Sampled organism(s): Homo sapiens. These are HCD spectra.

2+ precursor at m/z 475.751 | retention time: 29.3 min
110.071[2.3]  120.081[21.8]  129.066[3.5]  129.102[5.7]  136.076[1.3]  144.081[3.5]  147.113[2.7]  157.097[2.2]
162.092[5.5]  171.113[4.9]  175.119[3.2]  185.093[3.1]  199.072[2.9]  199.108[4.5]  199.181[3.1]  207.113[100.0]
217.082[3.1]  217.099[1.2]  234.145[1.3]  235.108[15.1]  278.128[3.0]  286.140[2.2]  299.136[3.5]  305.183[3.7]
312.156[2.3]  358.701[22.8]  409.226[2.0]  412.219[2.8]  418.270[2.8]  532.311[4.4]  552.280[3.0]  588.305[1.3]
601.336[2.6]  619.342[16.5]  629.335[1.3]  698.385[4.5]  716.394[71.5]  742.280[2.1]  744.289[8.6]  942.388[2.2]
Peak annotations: 147.113 = y1 | 305.183 = y3 | 418.270 = y4 | 532.311 = y5 | 619.342 = y6 | 716.394 = y7 | 358.701 = y7^2+ | 235.108 = b2 | 129.102 = y1-H2O | 601.336 = y6-H2O | 698.385 = y7-H2O | 217.099 = b2-H2O | 207.113 = a2 | 157.097 = int. PS-CO | 171.113 = int. LG | 185.093 = int. PS | 299.136 = int. PSN | 412.219 = int. PSNL | 120.081 = immonium F
ID: SFPSNLGTK
Probability correct: 0.99
Lower-ranked matches: none
Modified residues: none
Monoisotopic mass: 949.4869 Da
Share of listed intensity explained: 82%
Backbone bonds with an ion: 6 of 8
Measured neutral mass: 949.487 Da
Residues whose order the peaks leave open: S1-F2, G7-T8